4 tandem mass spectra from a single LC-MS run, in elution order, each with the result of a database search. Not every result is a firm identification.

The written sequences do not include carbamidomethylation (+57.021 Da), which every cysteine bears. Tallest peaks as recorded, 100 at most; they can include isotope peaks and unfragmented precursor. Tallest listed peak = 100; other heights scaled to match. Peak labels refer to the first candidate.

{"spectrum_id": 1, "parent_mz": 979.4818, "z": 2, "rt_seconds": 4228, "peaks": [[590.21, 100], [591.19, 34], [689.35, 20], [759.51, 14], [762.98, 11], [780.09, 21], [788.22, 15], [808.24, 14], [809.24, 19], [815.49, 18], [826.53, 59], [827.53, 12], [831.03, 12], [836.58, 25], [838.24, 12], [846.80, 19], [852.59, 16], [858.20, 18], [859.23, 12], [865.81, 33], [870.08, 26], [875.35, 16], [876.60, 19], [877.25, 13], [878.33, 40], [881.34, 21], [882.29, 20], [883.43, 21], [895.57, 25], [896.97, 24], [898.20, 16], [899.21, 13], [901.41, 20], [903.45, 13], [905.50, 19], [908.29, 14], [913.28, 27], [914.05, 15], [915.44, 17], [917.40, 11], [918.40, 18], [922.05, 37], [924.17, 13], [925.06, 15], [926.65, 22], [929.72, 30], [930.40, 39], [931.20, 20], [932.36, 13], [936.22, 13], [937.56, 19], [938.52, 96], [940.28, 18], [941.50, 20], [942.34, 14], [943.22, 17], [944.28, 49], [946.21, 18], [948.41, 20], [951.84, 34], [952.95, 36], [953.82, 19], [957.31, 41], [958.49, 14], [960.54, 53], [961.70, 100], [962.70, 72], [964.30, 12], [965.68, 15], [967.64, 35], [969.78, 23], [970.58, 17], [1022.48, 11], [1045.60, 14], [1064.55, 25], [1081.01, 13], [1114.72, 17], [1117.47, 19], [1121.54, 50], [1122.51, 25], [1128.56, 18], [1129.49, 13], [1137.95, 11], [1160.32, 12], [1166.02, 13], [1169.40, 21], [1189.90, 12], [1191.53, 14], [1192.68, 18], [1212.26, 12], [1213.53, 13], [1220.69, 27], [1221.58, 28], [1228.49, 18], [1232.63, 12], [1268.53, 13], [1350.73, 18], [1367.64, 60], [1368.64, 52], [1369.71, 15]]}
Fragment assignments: 590.21 is y5 | 689.35 is y6 +V | 788.22 is y7 +V | 917.40 is y8 +E | 1064.55 is y9 +F | 1121.54 is y10 +G | 1220.69 is y11 +V | 1169.40 is b11 | 1268.53 is b12 +V | 1367.64 is b13 +V | 875.35 is b9-H2O | 1022.48 is b10-H2O | 591.19 is y5 iso1 | 1122.51 is y10 iso1 | 1368.64 is b13 iso1
Matches:
* GMSGYQIVGFEVVPCSVK selected as M+1	0.80

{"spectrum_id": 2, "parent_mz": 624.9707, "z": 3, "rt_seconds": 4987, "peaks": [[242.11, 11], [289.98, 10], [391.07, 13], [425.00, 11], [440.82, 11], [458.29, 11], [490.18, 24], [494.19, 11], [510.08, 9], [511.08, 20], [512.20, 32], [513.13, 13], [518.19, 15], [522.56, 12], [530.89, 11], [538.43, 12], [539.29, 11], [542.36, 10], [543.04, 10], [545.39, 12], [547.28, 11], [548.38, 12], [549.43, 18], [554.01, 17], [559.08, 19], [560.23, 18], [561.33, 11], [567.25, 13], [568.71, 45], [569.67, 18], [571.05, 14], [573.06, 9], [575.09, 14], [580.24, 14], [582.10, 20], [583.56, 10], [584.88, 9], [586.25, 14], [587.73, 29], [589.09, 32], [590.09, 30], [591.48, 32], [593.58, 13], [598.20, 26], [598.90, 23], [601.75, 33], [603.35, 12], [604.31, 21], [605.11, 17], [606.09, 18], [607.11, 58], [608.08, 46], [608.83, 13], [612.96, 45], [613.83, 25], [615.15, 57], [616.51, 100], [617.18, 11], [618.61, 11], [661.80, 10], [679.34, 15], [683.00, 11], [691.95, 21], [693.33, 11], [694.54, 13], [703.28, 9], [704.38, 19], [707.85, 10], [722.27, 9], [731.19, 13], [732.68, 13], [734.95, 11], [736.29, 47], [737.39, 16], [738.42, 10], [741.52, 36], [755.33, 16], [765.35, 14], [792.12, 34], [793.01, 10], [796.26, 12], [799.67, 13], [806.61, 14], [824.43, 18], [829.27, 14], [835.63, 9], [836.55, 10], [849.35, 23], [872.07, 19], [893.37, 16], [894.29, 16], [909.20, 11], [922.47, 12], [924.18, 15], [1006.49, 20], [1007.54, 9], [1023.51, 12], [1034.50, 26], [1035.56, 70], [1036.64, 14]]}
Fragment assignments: 289.98 is y2 +DR | 391.07 is y3 +T | 490.18 is y4 +V | 736.29 is y6 +DM | 796.26 is b7 | 1023.51 is b10 +GAV | 512.20 is b10 2+ | 568.71 is b11 2+ +L | 691.95 is b13 2+ +DM | 741.52 is b14 2+ +V | 792.12 is b15 2+ +T | 849.35 is y7 or b16 2+ | 737.39 is y6 iso1
Matches:
* FNQASTFGAVLDMVTDR selected as M+1	0.90

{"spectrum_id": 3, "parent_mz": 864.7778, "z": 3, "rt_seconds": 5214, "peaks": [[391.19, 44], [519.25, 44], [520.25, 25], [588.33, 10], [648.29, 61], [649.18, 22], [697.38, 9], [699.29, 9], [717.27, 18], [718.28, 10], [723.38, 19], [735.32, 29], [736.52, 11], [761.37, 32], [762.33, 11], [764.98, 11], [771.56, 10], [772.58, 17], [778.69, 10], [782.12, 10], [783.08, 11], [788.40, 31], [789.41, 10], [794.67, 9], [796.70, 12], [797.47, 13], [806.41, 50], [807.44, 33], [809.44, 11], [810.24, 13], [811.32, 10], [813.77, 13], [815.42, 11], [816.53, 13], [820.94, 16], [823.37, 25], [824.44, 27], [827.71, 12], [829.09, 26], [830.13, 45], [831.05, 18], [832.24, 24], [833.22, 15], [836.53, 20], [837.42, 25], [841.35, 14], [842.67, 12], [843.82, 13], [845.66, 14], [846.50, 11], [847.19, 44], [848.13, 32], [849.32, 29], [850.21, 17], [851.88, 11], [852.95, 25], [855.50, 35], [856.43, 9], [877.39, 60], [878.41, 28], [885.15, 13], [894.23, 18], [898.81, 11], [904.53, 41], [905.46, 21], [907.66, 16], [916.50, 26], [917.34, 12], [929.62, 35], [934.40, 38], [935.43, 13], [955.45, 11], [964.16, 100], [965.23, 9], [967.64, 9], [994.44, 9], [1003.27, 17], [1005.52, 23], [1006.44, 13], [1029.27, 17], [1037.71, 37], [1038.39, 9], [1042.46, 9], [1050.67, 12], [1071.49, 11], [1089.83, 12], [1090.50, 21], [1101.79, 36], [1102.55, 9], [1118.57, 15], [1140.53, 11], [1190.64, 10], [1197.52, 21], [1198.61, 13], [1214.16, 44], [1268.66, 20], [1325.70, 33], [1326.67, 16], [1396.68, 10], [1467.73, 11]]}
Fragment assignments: 391.19 is y4 | 519.25 is y5 +K | 648.29 is y6 +E | 761.37 is y7 +L | 830.13 is y16 2+ | 894.23 is y18 2+ +AG | 929.62 is y19 2+ +A | 1003.27 is y20 2+ +F | 588.33 is b7 | 735.32 is b8 +F | 806.41 is b9 +A | 877.39 is b10 +A | 934.40 is b11 +G | 1118.57 is b13 +PS | 809.44 is b18 2+ | 916.50 is b20 2+ +LT | 1037.71 is b22 2+ +LE | 1101.79 is b23 2+ +K | 1214.16 is b26 2+ +PGA | 717.27 is b8-H2O | 964.16 is b21-H2O 2+ | 649.18 is y6 iso1 | 718.28 is b8-H2O iso1 | 762.33 is y7 iso1 | 807.44 is b9 iso1 | 878.41 is b10 iso1 | 935.43 is b11 iso1
Matches:
* ASATDAAFAAGPSLDGLTLTLEKPGAF	0.45
* ASATDAAFAAGPSLDGLTITLEKPGAF	0.45
These differ only by I and L, which have the same mass.

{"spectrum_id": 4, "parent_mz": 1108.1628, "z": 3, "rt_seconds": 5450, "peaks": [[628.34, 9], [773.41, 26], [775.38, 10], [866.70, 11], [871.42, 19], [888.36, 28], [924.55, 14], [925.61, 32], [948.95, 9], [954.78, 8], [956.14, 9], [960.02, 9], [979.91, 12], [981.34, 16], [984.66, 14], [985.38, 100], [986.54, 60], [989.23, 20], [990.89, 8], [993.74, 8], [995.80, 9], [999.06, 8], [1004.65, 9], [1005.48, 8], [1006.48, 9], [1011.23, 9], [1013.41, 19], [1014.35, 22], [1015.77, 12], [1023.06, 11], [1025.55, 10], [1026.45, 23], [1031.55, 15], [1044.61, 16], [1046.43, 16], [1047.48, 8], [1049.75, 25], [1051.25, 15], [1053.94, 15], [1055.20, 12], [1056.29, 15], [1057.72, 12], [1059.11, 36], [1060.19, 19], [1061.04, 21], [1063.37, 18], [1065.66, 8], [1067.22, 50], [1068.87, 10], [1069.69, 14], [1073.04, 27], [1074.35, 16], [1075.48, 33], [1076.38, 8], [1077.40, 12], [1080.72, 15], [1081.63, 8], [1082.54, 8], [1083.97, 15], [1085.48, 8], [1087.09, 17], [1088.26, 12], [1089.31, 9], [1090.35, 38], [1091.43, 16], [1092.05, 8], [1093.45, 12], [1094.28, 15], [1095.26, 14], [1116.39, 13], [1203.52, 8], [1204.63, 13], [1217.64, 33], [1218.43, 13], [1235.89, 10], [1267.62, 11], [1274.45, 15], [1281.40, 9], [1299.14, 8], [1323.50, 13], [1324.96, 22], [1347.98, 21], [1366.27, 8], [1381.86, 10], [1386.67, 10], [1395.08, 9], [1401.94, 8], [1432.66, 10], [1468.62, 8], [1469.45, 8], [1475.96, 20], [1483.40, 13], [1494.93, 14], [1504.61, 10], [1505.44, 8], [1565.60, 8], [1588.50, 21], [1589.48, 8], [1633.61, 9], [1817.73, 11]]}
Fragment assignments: 773.41 is y6 | 985.38 is y8 +PD | 1116.39 is y9 +M | 1203.52 is y10 +S | 1504.61 is y13 +GDE | 1633.61 is y14 +E | 924.55 is y16 2+ +DV | 960.02 is y17 2+ +A | 1347.98 is y24 2+ | 628.34 is b6 | 775.38 is b7 +F | 1817.73 is b17 | 1323.50 is b25 2+ | 888.36 is y7 or b8 | 1217.64 is y22 2+ or b23 2+ | 986.54 is y8 iso1 | 1505.44 is y13 iso1
Matches:
* YGNPPVFITEN(deam)GIADVEGDESMPDPLDDWK selected as M+1	0.90

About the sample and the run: Only two runs are present: one labelled as a control and one labelled 'PDSSalt', probably a salt treatment or a different sample type. Enzyme used for proteolysis: trypsin. Fragmentation was done with CID. MS2 resolution: low (0.5 m/z tolerance).